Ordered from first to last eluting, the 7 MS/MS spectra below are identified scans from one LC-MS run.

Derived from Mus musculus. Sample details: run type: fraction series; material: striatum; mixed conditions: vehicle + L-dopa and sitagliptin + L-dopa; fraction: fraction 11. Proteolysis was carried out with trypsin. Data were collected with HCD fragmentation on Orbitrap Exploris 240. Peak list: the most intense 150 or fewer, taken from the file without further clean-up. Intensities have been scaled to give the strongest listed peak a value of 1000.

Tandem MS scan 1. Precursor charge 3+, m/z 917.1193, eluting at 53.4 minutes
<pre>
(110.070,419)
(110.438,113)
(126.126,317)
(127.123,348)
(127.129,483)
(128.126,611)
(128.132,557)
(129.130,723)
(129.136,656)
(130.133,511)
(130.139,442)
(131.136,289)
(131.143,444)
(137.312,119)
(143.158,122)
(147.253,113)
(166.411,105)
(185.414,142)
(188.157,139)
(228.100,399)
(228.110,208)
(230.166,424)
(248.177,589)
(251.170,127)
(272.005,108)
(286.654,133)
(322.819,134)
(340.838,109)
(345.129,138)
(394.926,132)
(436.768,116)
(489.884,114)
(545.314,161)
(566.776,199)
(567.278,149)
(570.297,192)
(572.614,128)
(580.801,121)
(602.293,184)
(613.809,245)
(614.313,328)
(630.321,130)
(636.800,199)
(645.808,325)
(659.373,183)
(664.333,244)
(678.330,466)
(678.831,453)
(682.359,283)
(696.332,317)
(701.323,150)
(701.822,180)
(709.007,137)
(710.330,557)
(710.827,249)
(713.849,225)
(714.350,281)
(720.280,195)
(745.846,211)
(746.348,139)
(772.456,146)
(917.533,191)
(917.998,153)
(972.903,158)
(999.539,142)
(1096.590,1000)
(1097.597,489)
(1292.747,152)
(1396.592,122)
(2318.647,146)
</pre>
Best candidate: [TMT6plex]-ARAEAM[Oxidation]QEASEAVPSGM[Oxidation]LSVLGQR (confidence 0.90)
Formula: C110[13C]4H194N33[15N]O40S2
Theoretical neutral mass: 2748.3738 Da
Intensity explained: 56%
Backbone bonds with an ion: 8 of 23
Measured neutral mass: 2748.336 Da
Ions assigned: 1096.590 = y11-CH4SO, 129.130 = reporter, 129.136 = reporter, 128.126 = reporter, 128.132 = reporter, 710.330 = b11++, 130.133 = reporter, 1097.597 = y11-CH4SO isotope, 127.129 = reporter, 131.143 = reporter, 130.139 = reporter, 230.166 = cleaved tag, 127.123 = reporter, 645.808 = b10++, 126.126 = reporter, 131.136 = reporter, 710.827 = b11++ isotope, 745.846 = b12++, 566.776 = b8++, 636.800 = b10-H2O++, 602.293 = b9++, 659.373 = y6, 701.822 = b11-NH3++, 701.323 = b11-H2O++, 567.278 = b8++ isotope, 772.456 = y7, 999.539 = y10-CH4SO, 746.348 = b12++ isotope, 580.801 = y11++

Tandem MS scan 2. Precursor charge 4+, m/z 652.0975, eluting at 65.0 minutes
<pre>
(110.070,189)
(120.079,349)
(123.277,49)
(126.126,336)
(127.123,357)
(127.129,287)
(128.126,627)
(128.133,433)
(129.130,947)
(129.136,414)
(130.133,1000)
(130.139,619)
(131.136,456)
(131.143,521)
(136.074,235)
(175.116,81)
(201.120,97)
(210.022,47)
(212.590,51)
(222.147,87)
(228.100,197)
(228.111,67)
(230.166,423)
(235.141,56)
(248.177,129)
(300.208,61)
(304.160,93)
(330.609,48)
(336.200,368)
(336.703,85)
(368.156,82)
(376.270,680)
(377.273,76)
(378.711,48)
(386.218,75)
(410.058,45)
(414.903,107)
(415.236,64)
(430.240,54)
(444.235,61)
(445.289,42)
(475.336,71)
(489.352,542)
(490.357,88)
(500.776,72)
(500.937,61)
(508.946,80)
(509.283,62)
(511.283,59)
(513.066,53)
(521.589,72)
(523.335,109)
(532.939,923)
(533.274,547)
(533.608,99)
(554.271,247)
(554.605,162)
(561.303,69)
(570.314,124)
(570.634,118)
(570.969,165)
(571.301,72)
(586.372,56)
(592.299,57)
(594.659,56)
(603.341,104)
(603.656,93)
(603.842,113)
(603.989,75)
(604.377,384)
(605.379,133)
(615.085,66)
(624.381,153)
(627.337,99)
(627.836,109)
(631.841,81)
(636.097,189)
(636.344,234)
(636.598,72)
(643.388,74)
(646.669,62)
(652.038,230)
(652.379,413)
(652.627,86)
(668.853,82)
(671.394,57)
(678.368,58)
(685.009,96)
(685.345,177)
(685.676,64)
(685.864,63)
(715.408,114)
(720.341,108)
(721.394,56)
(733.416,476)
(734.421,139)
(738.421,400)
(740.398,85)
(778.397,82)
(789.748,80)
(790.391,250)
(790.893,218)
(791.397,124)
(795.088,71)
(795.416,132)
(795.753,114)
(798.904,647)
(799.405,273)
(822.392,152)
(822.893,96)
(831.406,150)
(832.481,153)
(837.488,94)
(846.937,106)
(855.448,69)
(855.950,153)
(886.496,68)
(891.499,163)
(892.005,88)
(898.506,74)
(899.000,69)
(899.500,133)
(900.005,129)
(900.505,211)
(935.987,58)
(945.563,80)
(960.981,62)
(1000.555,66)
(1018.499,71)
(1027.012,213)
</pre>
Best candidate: [TMT6plex]-GRLDSELRNM[Oxidation]QDLVEDLK[TMT6plex] (confidence 0.99)
Formula: C104[13C]8H191N29[15N]2O37S
Theoretical neutral mass: 2604.3947 Da
Intensity explained: 50%
Backbone bonds with an ion: 11 of 17
Measured neutral mass: 2604.361 Da
Ions assigned: 130.133 = reporter, 129.130 = reporter, 376.270 = y1, 128.126 = reporter, 130.139 = reporter, 489.352 = y2, 131.143 = reporter, 733.416 = y4, 131.136 = reporter, 128.133 = reporter, 230.166 = cleaved tag, 129.136 = reporter, 604.377 = y3, 336.200 = b4++, 127.123 = reporter, 126.126 = reporter, 127.129 = reporter, 554.271 = b12+++, 636.344 = prec-CH4SO++++ isotope, 636.097 = prec-CH4SO++++, 554.605 = b12+++ isotope, 832.481 = y5, 822.392 = b12-NH3++, 734.421 = y4 isotope, 605.379 = y3 isotope, 570.314 = b8-NH3++, 715.408 = y4-H2O, 627.836 = b9-NH3++ isotope, 627.337 = b9-NH3++, 822.893 = b12-NH3++ isotope, 490.357 = y2 isotope, 222.147 = b2++, 336.703 = b4++ isotope, 945.563 = y6, 377.273 = y1 isotope, 386.218 = b8+++, 636.598 = prec-CH4SO++++ 2nd isotope, 500.776 = b7++, 1000.555 = b7, 444.235 = b6++, 671.394 = b4, 586.372 = y3-H2O

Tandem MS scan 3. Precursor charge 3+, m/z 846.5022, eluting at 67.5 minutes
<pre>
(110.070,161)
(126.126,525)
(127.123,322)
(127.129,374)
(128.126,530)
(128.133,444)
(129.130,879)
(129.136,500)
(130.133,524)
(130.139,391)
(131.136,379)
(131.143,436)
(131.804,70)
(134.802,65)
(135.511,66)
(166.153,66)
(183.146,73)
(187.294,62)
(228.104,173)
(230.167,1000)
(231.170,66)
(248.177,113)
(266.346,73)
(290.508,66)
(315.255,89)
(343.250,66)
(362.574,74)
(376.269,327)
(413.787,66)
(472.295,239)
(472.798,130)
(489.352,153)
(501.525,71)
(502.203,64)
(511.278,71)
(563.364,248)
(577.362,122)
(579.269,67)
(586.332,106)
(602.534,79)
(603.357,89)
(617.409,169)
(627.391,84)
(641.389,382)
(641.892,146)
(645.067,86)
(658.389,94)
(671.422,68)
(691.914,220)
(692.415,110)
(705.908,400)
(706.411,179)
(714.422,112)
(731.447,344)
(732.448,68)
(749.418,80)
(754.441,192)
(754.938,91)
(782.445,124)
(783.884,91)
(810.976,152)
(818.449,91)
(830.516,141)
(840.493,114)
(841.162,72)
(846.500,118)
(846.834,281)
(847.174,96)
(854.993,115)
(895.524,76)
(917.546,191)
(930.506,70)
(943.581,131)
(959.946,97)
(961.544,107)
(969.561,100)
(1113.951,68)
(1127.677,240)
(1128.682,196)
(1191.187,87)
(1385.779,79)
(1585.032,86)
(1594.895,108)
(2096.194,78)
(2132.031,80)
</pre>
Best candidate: [TMT6plex]-IENK[TMT6plex]PLQEPLSVNQIK[TMT6plex] (confidence 0.99)
Formula: C106[13C]12H200N25[15N]3O32
Theoretical neutral mass: 2536.5197 Da
Intensity explained: 74%
Backbone bonds with an ion: 14 of 15
Measured neutral mass: 2536.485 Da
Ions assigned: 230.167 = cleaved tag, 129.130 = reporter, 128.126 = reporter, 126.126 = reporter, 130.133 = reporter, 129.136 = reporter, 128.133 = reporter, 131.143 = reporter, 705.908 = b8++, 130.139 = reporter, 641.389 = b7++, 131.136 = reporter, 127.129 = reporter, 731.447 = y4, 376.269 = y1, 127.123 = reporter, 846.834 = prec+++ isotope, 1127.677 = y8, 472.295 = b2, 1128.682 = y8 isotope, 754.441 = b9++, 917.546 = y6, 706.411 = b8++ isotope, 617.409 = y3, 489.352 = y2, 810.976 = b10++, 641.892 = b7++ isotope, 830.516 = y5, 943.581 = b4, 577.362 = b6++, 846.500 = prec+++, 840.493 = prec-H2O+++, 714.422 = y4-NH3, 1594.895 = y12, 586.332 = b3, 847.174 = prec+++ 2nd isotope, 754.938 = b9++ isotope, 315.255 = a1, 511.278 = int PLSVN, 732.448 = y4 isotope, 231.170 = cleaved tag isotope, 343.250 = b1

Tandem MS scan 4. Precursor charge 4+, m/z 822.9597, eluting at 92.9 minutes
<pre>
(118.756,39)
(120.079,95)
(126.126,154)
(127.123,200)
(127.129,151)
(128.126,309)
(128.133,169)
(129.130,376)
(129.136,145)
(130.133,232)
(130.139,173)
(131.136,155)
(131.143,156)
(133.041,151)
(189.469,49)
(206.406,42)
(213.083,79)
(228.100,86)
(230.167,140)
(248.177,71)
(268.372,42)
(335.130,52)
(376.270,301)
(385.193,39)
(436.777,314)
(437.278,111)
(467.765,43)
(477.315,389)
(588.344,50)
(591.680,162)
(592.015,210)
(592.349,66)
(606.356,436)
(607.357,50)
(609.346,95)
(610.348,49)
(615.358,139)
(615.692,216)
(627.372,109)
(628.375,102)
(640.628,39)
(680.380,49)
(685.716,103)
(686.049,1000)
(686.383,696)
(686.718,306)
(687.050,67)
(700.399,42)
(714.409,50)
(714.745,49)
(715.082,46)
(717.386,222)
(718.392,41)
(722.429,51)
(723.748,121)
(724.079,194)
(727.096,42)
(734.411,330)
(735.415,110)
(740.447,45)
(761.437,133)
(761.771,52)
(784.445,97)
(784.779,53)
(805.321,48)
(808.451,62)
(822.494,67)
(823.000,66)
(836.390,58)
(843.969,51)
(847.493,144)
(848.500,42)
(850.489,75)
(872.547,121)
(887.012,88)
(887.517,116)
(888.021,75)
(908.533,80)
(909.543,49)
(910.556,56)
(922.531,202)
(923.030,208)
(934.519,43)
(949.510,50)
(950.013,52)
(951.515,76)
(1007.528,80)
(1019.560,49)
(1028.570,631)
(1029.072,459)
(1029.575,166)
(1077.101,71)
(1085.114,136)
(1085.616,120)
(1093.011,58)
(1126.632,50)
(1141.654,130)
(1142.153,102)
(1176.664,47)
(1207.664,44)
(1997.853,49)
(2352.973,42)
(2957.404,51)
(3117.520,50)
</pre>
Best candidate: [TMT6plex]-K[TMT6plex]GLDWVK[TMT6plex]EEAPDILC[Carbamidomethyl]LQETK[TMT6plex] (confidence 0.99)
Formula: C137[13C]16H250N30[15N]4O42S
Theoretical neutral mass: 3287.8611 Da
Intensity explained: 80%
Backbone bonds with an ion: 11 of 19
Measured neutral mass: 3287.810 Da
Ions assigned: 686.049 = b12+++, 686.383 = b12+++ isotope, 1028.570 = b12++, 1029.072 = b12++ isotope, 606.356 = y3, 477.315 = y2, 129.130 = reporter, 734.411 = y4, 436.777 = b4++, 128.126 = reporter, 686.718 = b12+++ 2nd isotope, 376.270 = y1, 130.133 = reporter, 717.386 = y4-NH3, 615.692 = b10+++ isotope, 592.015 = b9+++ isotope, 923.030 = b10++ isotope, 922.531 = b10++, 127.123 = reporter, 724.079 = b13+++ isotope, 130.139 = reporter, 128.133 = reporter, 1029.575 = b12++ 2nd isotope, 591.680 = b9+++, 131.143 = reporter, 131.136 = reporter, 126.126 = reporter, 133.041 = immonium C(cam), 127.129 = reporter, 129.136 = reporter, 847.493 = y5, 230.167 = cleaved tag, 615.358 = b10+++, 1085.114 = b13++, 761.437 = b14+++, 1141.654 = b14++, 723.748 = b13+++, 872.547 = b4, 1085.616 = b13++ isotope, 887.517 = b9++ isotope, 437.278 = b4++ isotope, 735.415 = y4 isotope, 1142.153 = b14++ isotope, 887.012 = b9++, 1007.528 = y6, 213.083 = int PD, 888.021 = b9++ 2nd isotope, 687.050 = b12+++ 3rd isotope, 592.349 = b9+++ 2nd isotope, 761.771 = b14+++ isotope, 607.357 = y3 isotope, 588.344 = y3-H2O, 1019.560 = b12-H2O++, 848.500 = y5 isotope, 718.392 = y4-NH3 isotope

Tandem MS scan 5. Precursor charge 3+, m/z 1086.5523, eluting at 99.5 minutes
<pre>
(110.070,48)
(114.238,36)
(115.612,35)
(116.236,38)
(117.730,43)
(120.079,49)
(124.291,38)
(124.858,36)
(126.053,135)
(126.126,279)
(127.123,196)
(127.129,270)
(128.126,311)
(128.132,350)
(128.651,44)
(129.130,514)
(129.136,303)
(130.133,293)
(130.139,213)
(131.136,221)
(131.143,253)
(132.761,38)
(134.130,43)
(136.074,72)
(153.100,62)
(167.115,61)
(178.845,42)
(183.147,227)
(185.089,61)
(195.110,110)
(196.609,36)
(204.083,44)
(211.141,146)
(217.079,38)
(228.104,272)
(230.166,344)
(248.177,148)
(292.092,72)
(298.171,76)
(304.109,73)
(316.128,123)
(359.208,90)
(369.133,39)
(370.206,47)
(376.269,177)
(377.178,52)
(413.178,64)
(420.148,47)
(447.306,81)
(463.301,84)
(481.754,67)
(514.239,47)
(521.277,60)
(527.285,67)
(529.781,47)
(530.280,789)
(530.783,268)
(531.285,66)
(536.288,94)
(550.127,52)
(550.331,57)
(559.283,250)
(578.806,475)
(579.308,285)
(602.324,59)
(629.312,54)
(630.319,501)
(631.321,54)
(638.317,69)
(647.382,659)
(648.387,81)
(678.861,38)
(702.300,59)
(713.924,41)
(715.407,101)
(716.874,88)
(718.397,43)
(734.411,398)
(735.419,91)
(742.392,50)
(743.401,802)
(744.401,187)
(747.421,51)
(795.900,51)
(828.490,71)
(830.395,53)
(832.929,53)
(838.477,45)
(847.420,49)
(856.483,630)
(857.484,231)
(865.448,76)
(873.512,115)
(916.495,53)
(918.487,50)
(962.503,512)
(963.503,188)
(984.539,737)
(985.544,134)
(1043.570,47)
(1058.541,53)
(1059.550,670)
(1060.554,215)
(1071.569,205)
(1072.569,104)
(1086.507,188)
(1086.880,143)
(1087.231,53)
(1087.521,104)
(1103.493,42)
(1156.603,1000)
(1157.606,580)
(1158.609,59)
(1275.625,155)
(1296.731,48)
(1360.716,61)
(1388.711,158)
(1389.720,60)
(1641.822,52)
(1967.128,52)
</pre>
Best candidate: [TMT6plex]-EAEALLQSM[Oxidation]GLTTDSPIVPPPMSPSSK[TMT6plex] (confidence 0.90)
Formula: C136[13C]8H239N31[15N]2O47S2
Theoretical neutral mass: 3256.6977 Da
Intensity explained: 83%
Backbone bonds with an ion: 18 of 26
Measured neutral mass: 3256.635 Da
Ions assigned: 1156.603 = y9, 743.401 = b5, 530.280 = y8++, 984.539 = b7, 1059.550 = y8, 647.382 = y4, 856.483 = b6, 1157.606 = y9 isotope, 129.130 = reporter, 962.503 = y7, 630.319 = b4, 578.806 = y9++, 734.411 = y5, 128.132 = reporter, 230.166 = cleaved tag, 128.126 = reporter, 129.136 = reporter, 130.133 = reporter, 579.308 = y9++ isotope, 126.126 = reporter, 127.129 = reporter, 530.783 = y8++ isotope, 131.143 = reporter, 559.283 = b3, 857.484 = b6 isotope, 183.147 = int PI-CO, 131.136 = reporter, 1060.554 = y8 isotope, 130.139 = reporter, 1071.569 = b8, 127.123 = reporter, 963.503 = y7 isotope, 744.401 = b5 isotope, 376.269 = y1, 1388.711 = b11, 1275.625 = b10, 211.141 = int PI, 985.544 = b7 isotope, 316.128 = int PMS, 195.110 = int PP, 1072.569 = b8 isotope, 715.407 = a5, 735.419 = y5 isotope, 359.208 = b1, 463.301 = y2, 648.387 = y4 isotope, 865.448 = y6, 298.171 = int SPI, 304.109 = int TDS, 292.092 = int SM[Oxidation]G, 828.490 = a6, 481.754 = y7++, 531.285 = y8++ 2nd isotope, 413.178 = int PPMS, 1360.716 = a11, 167.115 = int PP-CO, 185.089 = int SP, 1389.720 = b11 isotope, 521.277 = y8-H2O++, 602.324 = a4, 1158.609 = y9 2nd isotope, 550.331 = y3, 631.321 = b4 isotope, 1641.822 = b14-CH4SO, 1043.570 = a8, 420.148 = int QSM[Oxidation]G, 838.477 = b6-H2O, 217.079 = int TD

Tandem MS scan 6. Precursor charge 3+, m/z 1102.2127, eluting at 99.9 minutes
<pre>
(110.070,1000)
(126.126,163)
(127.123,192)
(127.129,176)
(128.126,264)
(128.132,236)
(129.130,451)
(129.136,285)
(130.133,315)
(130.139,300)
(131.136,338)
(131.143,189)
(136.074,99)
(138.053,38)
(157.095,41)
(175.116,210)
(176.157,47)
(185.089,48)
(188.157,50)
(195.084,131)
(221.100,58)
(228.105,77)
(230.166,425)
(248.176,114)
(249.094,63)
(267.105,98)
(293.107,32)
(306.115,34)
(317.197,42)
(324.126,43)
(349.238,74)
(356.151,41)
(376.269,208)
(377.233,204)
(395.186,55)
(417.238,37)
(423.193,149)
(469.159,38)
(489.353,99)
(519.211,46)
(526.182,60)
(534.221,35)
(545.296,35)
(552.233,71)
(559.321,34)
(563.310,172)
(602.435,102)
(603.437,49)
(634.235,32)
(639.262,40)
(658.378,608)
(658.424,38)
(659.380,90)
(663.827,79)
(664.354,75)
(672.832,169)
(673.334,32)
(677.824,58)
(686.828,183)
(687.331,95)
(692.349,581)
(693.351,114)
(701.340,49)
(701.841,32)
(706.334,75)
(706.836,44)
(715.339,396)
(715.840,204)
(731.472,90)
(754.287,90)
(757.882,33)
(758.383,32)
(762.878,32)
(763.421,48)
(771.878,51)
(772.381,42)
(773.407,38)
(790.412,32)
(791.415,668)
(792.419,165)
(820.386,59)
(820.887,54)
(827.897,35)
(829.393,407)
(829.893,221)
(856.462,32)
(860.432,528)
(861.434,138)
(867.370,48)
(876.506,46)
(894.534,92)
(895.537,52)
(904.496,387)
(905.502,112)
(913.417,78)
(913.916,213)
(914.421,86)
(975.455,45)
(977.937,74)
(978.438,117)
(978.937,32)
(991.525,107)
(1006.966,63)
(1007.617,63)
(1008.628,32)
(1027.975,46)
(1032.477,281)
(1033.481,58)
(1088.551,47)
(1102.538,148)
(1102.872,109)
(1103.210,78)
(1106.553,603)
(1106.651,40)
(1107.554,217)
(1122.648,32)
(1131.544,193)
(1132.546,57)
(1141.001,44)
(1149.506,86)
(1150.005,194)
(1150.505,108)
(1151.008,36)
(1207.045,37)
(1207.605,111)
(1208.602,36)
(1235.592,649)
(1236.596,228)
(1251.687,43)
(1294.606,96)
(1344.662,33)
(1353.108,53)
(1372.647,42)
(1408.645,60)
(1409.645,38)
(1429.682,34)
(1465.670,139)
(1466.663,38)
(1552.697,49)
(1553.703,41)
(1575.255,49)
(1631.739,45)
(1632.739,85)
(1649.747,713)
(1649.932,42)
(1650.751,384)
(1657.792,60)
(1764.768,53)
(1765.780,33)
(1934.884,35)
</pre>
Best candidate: [TMT6plex]-SLETGRVYTQC[Carbamidomethyl]EGDEVEDLYELLK[TMT6plex] (confidence 0.90)
Formula: C138[13C]8H232N32[15N]2O50S
Theoretical neutral mass: 3303.6586 Da
Intensity explained: 26%
Backbone bonds with an ion: 13 of 23
Measured neutral mass: 3303.616 Da
Ions assigned: 129.130 = reporter, 230.166 = cleaved tag, 131.136 = reporter, 130.133 = reporter, 130.139 = reporter, 129.136 = reporter, 128.126 = reporter, 128.132 = reporter, 376.269 = y1, 1150.005 = b18++ isotope, 127.123 = reporter, 131.143 = reporter, 127.129 = reporter, 126.126 = reporter, 978.438 = b15++ isotope, 1150.505 = b18++ 2nd isotope, 602.435 = y3, 136.074 = immonium Y, 489.353 = y2, 894.534 = y5, 731.472 = y4, 1149.506 = b18++, 913.417 = b14++, 977.937 = b15++, 1007.617 = y6, 1408.645 = b22++, 895.537 = y5 isotope, 603.437 = y3 isotope, 1141.001 = b18-NH3++, 1251.687 = y8, 317.197 = b1, 1151.008 = b18++ 3rd isotope, 559.321 = b3, 1008.628 = y6 isotope, 978.937 = b15++ 2nd isotope, 762.878 = b11++, 1122.648 = y7, 856.462 = b6-NH3
Likely co-fragmented peptide: [TMT6plex]-FWEVISDEHGIDPSGNYVGDSDLQLER, 3+, precursor 1102.85. Ions: 175.116 = y1, 417.238 = y3, 545.296 = y4, 563.310 = b2, 658.378 = y5, 692.349 = b3, 773.407 = y6, 791.415 = b4, 860.432 = y7, 904.496 = b5, 975.455 = y8, 991.525 = b6, 1032.477 = y9, 1106.553 = b7, 1131.544 = y10, 1235.592 = b8, 1294.606 = y11, 1372.647 = b9, 1465.670 = y13, 1552.697 = y14, 1649.747 = y15, 1764.768 = y16, 1934.884 = y18

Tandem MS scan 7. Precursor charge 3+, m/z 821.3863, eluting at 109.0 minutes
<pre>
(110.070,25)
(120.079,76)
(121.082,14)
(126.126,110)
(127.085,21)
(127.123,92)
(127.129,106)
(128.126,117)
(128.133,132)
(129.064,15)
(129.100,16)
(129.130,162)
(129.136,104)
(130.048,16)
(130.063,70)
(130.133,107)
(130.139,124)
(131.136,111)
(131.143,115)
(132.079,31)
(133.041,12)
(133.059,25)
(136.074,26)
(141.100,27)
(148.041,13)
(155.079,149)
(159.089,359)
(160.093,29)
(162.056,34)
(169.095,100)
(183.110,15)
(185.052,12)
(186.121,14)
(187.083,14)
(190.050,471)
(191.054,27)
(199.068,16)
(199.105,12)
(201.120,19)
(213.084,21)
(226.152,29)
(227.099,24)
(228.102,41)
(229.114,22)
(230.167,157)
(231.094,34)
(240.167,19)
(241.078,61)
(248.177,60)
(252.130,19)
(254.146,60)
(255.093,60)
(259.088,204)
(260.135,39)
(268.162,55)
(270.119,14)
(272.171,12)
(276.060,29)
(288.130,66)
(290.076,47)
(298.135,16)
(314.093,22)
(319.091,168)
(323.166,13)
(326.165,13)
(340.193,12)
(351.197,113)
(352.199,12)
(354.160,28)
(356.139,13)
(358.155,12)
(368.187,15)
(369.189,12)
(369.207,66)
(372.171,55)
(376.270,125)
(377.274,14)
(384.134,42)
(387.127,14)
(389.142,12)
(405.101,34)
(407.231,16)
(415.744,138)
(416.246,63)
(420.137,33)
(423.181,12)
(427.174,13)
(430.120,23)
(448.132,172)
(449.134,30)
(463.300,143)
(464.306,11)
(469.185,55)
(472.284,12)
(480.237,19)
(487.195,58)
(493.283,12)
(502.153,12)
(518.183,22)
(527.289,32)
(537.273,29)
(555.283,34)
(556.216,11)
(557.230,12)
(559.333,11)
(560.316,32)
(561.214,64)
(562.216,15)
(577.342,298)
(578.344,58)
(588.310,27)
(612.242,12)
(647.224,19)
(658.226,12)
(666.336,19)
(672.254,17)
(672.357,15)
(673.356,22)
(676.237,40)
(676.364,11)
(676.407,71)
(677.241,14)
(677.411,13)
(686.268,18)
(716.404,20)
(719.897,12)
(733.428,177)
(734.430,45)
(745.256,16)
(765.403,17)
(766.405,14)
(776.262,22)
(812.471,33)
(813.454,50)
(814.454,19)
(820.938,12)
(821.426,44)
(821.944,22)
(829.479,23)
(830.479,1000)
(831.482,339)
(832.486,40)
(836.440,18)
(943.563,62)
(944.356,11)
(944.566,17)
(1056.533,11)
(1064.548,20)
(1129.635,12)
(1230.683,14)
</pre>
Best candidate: [Acetyl]-M[Oxidation]EELDC[Carbamidomethyl]EPAVTWIPGVNSK[TMT6plex] (confidence 0.99)
Formula: C104[13C]4H169N24[15N]O36S2
Theoretical neutral mass: 2461.1708 Da
Intensity explained: 84%
Backbone bonds with an ion: 14 of 18
Measured neutral mass: 2461.137 Da
Ions assigned: 830.479 = y6, 190.050 = b1, 159.089 = immonium W, 831.482 = y6 isotope, 577.342 = y3, 259.088 = int EE, 733.428 = y5, 448.132 = b3, 319.091 = b2, 129.130 = reporter, 230.167 = cleaved tag, 155.079 = int PG, 463.300 = y2, 415.744 = y6++, 128.133 = reporter, 376.270 = y1, 130.139 = reporter, 128.126 = reporter, 131.143 = reporter, 131.136 = reporter, 126.126 = reporter, 130.133 = reporter, 127.129 = reporter, 129.136 = reporter, 169.095 = int PA, 127.123 = reporter, 676.407 = y4, 369.207 = int PAVT, 288.130 = int TW, 561.214 = b4, 416.246 = y6++ isotope, 943.563 = y7, 241.078 = int EE-H2O, 255.093 = b2-CH4SO, 254.146 = int PGV, 487.195 = int EELD, 578.344 = y3 isotope, 268.162 = int PAV, 372.171 = int EEL, 813.454 = y6-NH3, 290.076 = int C[Carbamidomethyl]E, 734.430 = y5 isotope, 384.134 = b3-CH4SO, 832.486 = y6 2nd isotope, 676.237 = b5, 260.135 = int TW-CO, 231.094 = int EE-CO, 405.101 = int DC[Carbamidomethyl]E, 162.056 = a1, 555.283 = int PAVTW, 812.471 = y6-H2O, 420.137 = a3, 560.316 = y3-NH3, 449.134 = b3 isotope, 160.093 = immonium W isotope, 276.060 = int DC[Carbamidomethyl], 354.160 = int EEL-H2O, 191.054 = b1 isotope, 141.100 = int PA-CO, 227.099 = int EP, 430.120 = b3-H2O, 229.114 = int LD, 518.183 = int ELDC[Carbamidomethyl], 127.085 = int PG-CO, 716.404 = y5-NH3, 814.454 = y6-NH3 isotope, 201.120 = int VT, 944.566 = y7 isotope, 298.135 = int EPA, 407.231 = y6-NH3++, 368.187 = int PGVN, 183.110 = int VT-H2O, 562.216 = b4 isotope, 377.274 = y1 isotope, 677.241 = b5 isotope, 387.127 = int C[Carbamidomethyl]EP, 270.119 = int TW-H2O, 1230.683 = y9, 677.411 = y4 isotope, 389.142 = int LDC[Carbamidomethyl], 612.242 = b5-CH4SO, 502.153 = int DC[Carbamidomethyl]EP, 199.105 = int EP-CO, 658.226 = b5-H2O, 358.155 = int ELD, 1129.635 = y8, 472.284 = y7++, 133.041 = immonium C(cam), 559.333 = y3-H2O, 464.306 = y2 isotope